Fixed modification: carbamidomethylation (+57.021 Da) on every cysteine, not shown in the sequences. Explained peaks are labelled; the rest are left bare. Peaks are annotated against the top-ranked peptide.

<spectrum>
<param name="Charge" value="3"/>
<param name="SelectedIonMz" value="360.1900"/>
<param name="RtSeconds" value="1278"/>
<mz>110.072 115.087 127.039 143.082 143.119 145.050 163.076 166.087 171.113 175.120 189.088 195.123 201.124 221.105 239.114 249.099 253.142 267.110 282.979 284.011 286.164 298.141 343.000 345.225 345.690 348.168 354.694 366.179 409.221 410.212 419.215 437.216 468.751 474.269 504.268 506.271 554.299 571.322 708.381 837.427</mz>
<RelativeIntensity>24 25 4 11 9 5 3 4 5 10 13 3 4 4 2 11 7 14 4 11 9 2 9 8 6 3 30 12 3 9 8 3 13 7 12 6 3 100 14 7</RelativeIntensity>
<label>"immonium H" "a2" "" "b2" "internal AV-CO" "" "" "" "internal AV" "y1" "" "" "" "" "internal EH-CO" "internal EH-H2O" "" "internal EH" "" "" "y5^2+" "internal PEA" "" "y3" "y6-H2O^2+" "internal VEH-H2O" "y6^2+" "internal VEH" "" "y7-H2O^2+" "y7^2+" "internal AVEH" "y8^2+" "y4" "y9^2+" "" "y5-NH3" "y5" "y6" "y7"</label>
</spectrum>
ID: AAVEHPEAVR (probable)
Chemical formula: C46H75N15O15
Theoretical neutral mass: 1077.5567 Da
Share of listed intensity explained: 81%
Backbone bonds with an ion: 8 of 9
Protein match: Betaine--homocysteine S-methyltransferase 1 (BHMT, Q93088)
Location: 48-57
Precursor neutral mass: 1077.548 Da

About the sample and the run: The sample under study is from Homo sapiens. The experiment used HCD for fragmentation.